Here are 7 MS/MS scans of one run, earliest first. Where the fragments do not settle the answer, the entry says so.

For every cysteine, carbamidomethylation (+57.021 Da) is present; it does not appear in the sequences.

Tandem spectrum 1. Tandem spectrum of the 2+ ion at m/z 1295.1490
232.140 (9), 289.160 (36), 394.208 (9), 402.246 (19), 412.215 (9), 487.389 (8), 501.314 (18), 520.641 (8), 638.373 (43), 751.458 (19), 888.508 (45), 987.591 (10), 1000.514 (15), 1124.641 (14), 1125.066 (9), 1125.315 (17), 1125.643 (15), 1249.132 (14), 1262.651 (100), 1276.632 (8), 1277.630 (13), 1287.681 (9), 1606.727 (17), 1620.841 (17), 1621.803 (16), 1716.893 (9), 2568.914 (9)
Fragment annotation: 232.140 [y2] | 289.160 [y3] | 402.246 [y4] | 501.314 [y5] | 638.373 [y6] | 751.458 [y7] | 888.508 [y8] | 987.591 [y9] | 1124.641 [y10] | 1125.643 [y10 M+1]
Peptide: M[Oxidation]VVNEGPEGGQSVYHVHLHVLGGR as its M+2 isotope
ID confidence: toss-up
Also possible: M[Oxidation]VVNEGPEGGQ[Deamidated]SVYHVHLHVLGGR as its M+1 isotope, long shot
The extra dalton could be deamidation or an isotope peak.

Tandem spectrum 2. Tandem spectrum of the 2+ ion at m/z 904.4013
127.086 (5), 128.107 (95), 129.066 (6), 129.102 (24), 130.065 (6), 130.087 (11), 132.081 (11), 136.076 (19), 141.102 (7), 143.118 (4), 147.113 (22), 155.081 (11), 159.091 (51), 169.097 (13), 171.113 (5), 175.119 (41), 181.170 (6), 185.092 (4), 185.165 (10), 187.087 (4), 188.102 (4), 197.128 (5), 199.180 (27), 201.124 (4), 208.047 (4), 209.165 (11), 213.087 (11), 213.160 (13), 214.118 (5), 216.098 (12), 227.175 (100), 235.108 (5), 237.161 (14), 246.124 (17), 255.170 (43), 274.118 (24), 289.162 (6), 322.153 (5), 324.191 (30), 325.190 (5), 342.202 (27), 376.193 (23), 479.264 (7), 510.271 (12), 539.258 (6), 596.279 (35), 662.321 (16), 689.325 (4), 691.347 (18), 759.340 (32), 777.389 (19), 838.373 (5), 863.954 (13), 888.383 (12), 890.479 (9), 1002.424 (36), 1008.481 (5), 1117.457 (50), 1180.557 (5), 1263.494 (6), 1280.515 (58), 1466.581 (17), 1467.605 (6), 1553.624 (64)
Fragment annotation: 175.119 [y1] | 289.162 [y2] | 376.193 [y3] | 539.258 [y4] | 596.279 [y5] | 759.340 [y6] | 888.383 [y7] | 1002.424 [y8] | 1117.457 [y9] | 1280.515 [y10] | 1466.581 [y11] | 1553.624 [y12] | 255.170 [b2] | 342.202 [b3] | 691.347 [b5] | 1263.494 [y10-NH3] | 237.161 [b2-H2O] | 324.191 [b3-H2O] | 510.271 [b4-H2O] | 128.107 [a1] | 227.175 [a2] | 246.124 [int. SW-CO] | 274.118 [int. SW] | 136.076 [Imm-Y] | 159.091 [Imm-W]
Peptide: [Acetyl]-LVSWYDNEYGYSNR
ID confidence: likely
Also possible: nothing close

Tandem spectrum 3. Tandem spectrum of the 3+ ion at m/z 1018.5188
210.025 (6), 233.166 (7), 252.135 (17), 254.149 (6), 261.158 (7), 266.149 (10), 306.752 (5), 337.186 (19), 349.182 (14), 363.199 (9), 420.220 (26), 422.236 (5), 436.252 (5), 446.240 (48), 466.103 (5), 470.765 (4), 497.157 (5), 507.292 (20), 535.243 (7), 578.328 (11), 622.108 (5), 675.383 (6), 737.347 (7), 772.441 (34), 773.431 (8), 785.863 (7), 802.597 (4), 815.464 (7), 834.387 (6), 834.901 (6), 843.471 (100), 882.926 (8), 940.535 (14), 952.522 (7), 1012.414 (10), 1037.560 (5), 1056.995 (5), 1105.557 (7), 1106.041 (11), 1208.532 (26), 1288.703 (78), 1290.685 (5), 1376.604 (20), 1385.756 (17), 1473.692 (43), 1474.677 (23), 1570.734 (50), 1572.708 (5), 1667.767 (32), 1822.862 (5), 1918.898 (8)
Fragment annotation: 420.220 [y4] | 535.243 [y5] | 1012.414 [y10] | 1208.532 [y12] | 1376.604 [y14] | 1473.692 [y15] | 737.347 [y15^2+] | 1570.734 [y16] | 785.863 [y16^2+] | 1667.767 [y17] | 834.387 [y17^2+] | 882.926 [y18^2+] | 1918.898 [y20] | 1056.995 [y22^2+] | 1105.557 [y23^2+] | 266.149 [b3] | 337.186 [b4] | 772.441 [b9] | 843.471 [b10] | 940.535 [b11] | 1037.560 [b12] | 1288.703 [b15] | 1385.756 [b16] | 252.135 [int. PPG] | 363.199 [int. PPAP] | 436.252 [int. PPAGL] | 446.240 [int. PPPPG] | 507.292 [int. PPAGLA]
Peptide: APPAPPAGLAPPPPGPPPPPAPVSSSTDDSASR as its M+1 isotope
ID confidence: very likely
Also possible: PAPAPPAGLAPPPPGPPPPPAPVSSSTDDSASR as its M+1 isotope, long shot
The peaks leave doubt about the order of one residue pair.
Modifications: none; Calculated monoisotopic mass: 3051.5302 Da

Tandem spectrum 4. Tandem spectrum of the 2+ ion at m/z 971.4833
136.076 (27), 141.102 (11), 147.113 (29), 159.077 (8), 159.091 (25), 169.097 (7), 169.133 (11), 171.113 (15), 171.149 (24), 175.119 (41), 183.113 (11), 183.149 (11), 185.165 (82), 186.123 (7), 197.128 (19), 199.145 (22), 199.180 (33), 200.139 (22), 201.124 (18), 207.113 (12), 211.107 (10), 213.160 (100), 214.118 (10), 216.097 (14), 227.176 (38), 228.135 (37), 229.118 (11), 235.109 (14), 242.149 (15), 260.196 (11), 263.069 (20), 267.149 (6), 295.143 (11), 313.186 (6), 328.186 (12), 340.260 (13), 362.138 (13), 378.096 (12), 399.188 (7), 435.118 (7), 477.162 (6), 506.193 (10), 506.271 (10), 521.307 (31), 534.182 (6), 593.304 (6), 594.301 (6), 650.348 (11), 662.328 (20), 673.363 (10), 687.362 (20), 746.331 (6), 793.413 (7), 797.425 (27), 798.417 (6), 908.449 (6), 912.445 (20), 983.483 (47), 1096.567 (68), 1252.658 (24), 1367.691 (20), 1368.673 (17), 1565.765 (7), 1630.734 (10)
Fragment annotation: 147.113 [y1] | 260.196 [y2] | 521.307 [y5] | 650.348 [y6] | 797.425 [y7] | 912.445 [y8] | 983.483 [y9] | 1096.567 [y10] | 1252.658 [y12] | 1367.691 [y13] | 213.160 [b2] | 746.331 [b7] | 185.165 [a2] | 328.186 [int. LVD] | 362.138 [int. VDM[Oxidation]] | 378.096 [int. DM[Oxidation]D] | 435.118 [int. DM[Oxidation]DG] | 477.162 [int. VDM[Oxidation]D]
Peptide: VLVDM[Oxidation]DGVLADFEGGFLK as its M+1 isotope
ID confidence: near certain
Also possible: nothing close
Modifications: oxidation on M5; Calculated monoisotopic mass: 1939.9601 Da

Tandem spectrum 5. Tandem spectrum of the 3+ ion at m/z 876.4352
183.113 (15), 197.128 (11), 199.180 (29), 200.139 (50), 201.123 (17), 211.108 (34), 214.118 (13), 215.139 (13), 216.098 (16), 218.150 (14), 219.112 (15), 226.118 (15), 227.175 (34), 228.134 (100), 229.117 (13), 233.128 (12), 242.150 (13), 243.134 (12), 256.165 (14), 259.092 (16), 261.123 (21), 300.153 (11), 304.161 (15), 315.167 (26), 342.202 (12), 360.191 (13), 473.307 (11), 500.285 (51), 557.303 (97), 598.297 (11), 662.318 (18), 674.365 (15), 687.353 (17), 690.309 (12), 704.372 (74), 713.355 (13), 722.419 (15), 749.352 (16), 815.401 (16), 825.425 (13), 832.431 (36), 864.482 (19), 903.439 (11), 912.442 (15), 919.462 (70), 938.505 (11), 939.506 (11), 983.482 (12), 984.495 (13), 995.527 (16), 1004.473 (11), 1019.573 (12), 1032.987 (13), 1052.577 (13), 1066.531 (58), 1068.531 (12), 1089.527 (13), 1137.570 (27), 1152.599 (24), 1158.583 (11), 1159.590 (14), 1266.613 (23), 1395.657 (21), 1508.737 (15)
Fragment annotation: 304.161 [y2] | 500.285 [y4] | 557.303 [y5] | 704.372 [y6] | 832.431 [y7] | 919.462 [y8] | 1066.531 [y9] | 1137.570 [y10] | 1266.613 [y11] | 1395.657 [y12] | 1508.737 [y13] | 228.134 [b2] | 315.167 [b3] | 1004.473 [b9] | 687.353 [y6-NH3] | 815.401 [y7-NH3] | 211.108 [b2-NH3] | 200.139 [a2] | 183.113 [int. LS-H2O] | 197.128 [int. PV] | 199.180 [int. LL-CO] | 201.123 [int. LS] | 215.139 [int. EL-CO] | 216.098 [int. SQ] | 219.112 [int. AF] | 227.175 [int. LL] | 229.117 [int. VE] | 233.128 [int. PY-CO] | 243.134 [int. EL] | 259.092 [int. EE] | 261.123 [int. PY] | 360.191 [int. PYV] | 690.309 [int. PYVSNE]
Peptide: NLSPYVSNELLEEAFSQFGPVER as its M+2 isotope
ID confidence: near certain
Also possible: nothing close
Modifications: none; Calculated monoisotopic mass: 2624.2758 Da

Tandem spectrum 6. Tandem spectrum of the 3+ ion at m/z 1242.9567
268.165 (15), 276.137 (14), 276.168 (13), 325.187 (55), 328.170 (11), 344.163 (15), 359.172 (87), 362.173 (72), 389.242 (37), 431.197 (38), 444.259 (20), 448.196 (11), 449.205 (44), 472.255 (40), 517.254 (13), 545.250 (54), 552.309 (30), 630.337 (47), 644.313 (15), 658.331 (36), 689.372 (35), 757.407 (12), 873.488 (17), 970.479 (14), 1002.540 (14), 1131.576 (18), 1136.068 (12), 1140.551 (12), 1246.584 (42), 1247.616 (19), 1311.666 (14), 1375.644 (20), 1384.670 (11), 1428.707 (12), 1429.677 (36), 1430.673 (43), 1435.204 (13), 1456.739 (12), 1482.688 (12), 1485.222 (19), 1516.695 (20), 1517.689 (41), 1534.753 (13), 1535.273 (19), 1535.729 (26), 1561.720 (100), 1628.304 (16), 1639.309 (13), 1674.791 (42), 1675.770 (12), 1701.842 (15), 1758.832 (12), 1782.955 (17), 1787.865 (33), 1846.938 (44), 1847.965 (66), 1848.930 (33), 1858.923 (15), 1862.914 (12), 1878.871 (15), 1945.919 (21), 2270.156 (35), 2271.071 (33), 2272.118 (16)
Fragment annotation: 276.168 [y2] | 552.309 [y4] | 689.372 [y5] | 873.488 [y7] | 1002.540 [y8] | 1131.576 [y9] | 1246.584 [y10] | 1375.644 [y11] | 1561.720 [y13] | 1674.791 [y14] | 1787.865 [y15] | 1858.923 [y16] | 1945.919 [y17] | 2271.071 [y20] | 1136.068 [y20^2+] | 1384.670 [y24^2+] | 1435.204 [y25^2+] | 1535.273 [y27^2+] | 1628.304 [y28^2+] | 1701.842 [y29^2+] | 1758.832 [y30^2+] | 325.187 [b3] | 472.255 [b4] | 658.331 [b5] | 757.407 [b6] | 1456.739 [b12] | 970.479 [b17^2+] | 444.259 [a4] | 630.337 [a5] | 359.172 [int. PNF] | 448.196 [int. NFW] | 545.250 [int. PNFW]
Peptide: IPNFWVTTFVNHPQ[Deamidated]VSALLGEEDEEALHYLTR
ID confidence: very likely
Also possible: IPNFWVTTFVN[Deamidated]HPQVSALLGEEDEEALHYLTR, long shot
Same sequence; the site is what is uncertain.
Modifications: deamidation on Q14; Calculated monoisotopic mass: 3725.8366 Da

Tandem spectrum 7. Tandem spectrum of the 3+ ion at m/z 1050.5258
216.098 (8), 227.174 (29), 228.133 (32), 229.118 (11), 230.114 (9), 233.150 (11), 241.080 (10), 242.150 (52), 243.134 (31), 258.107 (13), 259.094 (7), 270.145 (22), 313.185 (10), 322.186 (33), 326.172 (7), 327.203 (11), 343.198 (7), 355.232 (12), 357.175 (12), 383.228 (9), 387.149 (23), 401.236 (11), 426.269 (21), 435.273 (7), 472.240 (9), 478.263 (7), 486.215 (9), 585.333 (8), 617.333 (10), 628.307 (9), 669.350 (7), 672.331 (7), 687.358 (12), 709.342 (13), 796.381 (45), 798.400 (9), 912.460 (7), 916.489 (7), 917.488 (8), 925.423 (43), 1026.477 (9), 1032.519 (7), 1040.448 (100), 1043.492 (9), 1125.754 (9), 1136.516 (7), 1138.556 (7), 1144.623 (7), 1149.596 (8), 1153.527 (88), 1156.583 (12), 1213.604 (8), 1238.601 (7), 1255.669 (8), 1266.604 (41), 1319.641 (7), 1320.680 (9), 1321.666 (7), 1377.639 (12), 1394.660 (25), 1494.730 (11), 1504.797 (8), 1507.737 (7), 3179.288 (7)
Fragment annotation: 322.186 [y2] | 435.273 [y3] | 709.342 [y5] | 796.381 [y6] | 925.423 [y7] | 1040.448 [y8] | 1153.527 [y9] | 1266.604 [y10] | 1394.660 [y11] | 1507.737 [y12] | 243.134 [b2] | 472.240 [b4] | 585.333 [b5] | 1043.492 [b9] | 1156.583 [b10] | 1255.669 [b11] | 1136.516 [y9-NH3] | 1377.639 [y11-NH3] | 326.172 [b3-H2O] | 669.350 [b6-NH3] | 798.400 [b7-NH3] | 1026.477 [b9-NH3] | 1138.556 [b10-H2O] | 1494.730 [b13-H2O] | 227.174 [int. LL] | 228.133 [int. NI] | 229.118 [int. LD] | 230.114 [int. TQ] | 241.080 [int. EE-H2O] | 242.150 [int. QL] | 258.107 [int. QE] | 259.094 [int. EE] | 327.203 [int. NIV] | 343.198 [int. TQL] | 355.232 [int. LQL] | 357.175 [int. VQE] | 387.149 [int. QEE] | 486.215 [int. VQEE]
Peptide: LETQLTENNIVQEELQLLDESNCIFR as its M+1 isotope
ID confidence: near certain
Also possible: nothing close
Modifications: only the fixed ones; Calculated monoisotopic mass: 3147.5394 Da

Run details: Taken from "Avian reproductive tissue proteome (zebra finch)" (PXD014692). The sample was taken from Taeniopygia guttata. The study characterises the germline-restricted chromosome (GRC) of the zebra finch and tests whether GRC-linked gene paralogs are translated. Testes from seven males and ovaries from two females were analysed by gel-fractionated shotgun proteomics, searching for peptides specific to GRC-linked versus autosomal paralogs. The digest was prepared with trypsin. Instrument = Q Exactive; fragmentation = HCD.